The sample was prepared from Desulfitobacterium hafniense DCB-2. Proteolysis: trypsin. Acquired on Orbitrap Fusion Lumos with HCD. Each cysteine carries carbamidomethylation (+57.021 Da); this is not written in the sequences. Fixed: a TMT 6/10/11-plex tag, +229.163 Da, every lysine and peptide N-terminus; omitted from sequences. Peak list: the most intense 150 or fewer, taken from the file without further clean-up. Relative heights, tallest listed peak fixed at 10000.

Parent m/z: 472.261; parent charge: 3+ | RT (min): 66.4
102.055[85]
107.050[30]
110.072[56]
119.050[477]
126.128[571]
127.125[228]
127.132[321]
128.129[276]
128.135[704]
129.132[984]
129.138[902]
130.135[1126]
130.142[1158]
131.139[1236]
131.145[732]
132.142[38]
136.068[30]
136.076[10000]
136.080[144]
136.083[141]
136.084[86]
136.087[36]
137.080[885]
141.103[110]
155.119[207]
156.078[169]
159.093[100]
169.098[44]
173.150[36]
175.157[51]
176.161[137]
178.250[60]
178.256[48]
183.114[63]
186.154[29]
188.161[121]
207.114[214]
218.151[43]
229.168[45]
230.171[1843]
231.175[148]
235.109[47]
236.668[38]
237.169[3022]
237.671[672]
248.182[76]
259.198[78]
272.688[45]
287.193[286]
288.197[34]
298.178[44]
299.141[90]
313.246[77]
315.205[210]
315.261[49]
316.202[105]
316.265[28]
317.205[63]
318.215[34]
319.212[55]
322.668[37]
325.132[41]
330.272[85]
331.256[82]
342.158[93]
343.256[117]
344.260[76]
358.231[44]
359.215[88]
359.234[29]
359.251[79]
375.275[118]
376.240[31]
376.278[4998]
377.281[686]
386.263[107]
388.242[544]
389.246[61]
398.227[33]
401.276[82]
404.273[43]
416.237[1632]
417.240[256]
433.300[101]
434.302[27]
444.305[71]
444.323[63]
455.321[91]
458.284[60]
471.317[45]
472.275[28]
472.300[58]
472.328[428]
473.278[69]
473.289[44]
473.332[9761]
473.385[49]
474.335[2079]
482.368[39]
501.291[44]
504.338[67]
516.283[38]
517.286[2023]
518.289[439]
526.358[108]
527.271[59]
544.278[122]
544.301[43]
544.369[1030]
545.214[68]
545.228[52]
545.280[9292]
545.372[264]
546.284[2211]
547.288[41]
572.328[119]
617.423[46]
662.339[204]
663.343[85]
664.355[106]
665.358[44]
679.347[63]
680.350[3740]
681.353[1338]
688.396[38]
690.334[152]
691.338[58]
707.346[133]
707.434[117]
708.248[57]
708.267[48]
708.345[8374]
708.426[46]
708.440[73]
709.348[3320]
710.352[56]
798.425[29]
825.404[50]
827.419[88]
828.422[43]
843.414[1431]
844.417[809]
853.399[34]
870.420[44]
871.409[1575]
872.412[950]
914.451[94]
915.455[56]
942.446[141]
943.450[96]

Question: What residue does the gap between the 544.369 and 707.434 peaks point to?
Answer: Observed 163.065, residue mass 163.063, matched to tyrosine (Y).

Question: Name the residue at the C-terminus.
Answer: That is lysine (K).

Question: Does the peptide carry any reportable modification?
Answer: Nope.

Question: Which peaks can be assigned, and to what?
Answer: 136.08 -> immonium Y, 545.28 -> b3, 708.35 -> b4, 376.28 -> y1, 680.35 -> a4, 709.35 -> b4+i, 237.17 -> y2^2, 546.28 -> b3+i, 517.29 -> a3, 230.17 -> whole tag, 416.24 -> b2, 871.41 -> b5, 843.41 -> a5, 681.35 -> a4+i, 131.14 -> reporter, 130.14 -> reporter, 130.14 -> reporter, 544.37 -> y3, 129.13 -> reporter, 872.41 -> b5+i, 129.14 -> reporter, 844.42 -> a5+i, 131.15 -> reporter, 128.14 -> reporter, 377.28 -> y1+i, 237.67 -> y2^2+i, 126.13 -> reporter, 388.24 -> a2, 518.29 -> a3+i, 127.13 -> reporter, 287.19 -> b1, 128.13 -> reporter, 417.24 -> b2+i, 127.13 -> reporter, 207.11 -> internal-YA-28, 690.33 -> b4-18, 231.18 -> whole tag+i, 942.45 -> b6, 707.43 -> y4, 141.10 -> internal-AP-28, 526.36 -> y3-18, 943.45 -> b6+i, 914.45 -> a6, 455.32 -> y2-18, 102.06 -> immonium E, 359.25 -> y1-17, 259.20 -> a1, 389.25 -> a2+i, 527.27 -> b3-18, 691.34 -> b4-18+i, 915.46 -> a6+i, 710.35 -> b4+2i, 235.11 -> internal-YA, 272.69 -> y3^2, 169.10 -> internal-AP, 547.29 -> b3+2i, 132.14 -> reporter+i, 853.40 -> b5-18, 288.20 -> b1+i, 398.23 -> b2-18

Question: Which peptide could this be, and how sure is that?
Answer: GEEYYAPK, probability 99%

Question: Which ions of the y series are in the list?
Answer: y1, y2, y3 and y4.

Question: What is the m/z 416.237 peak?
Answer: The peak at m/z 416.237 belongs to b2, i.e. the first 2 residues (GE), charge 1+.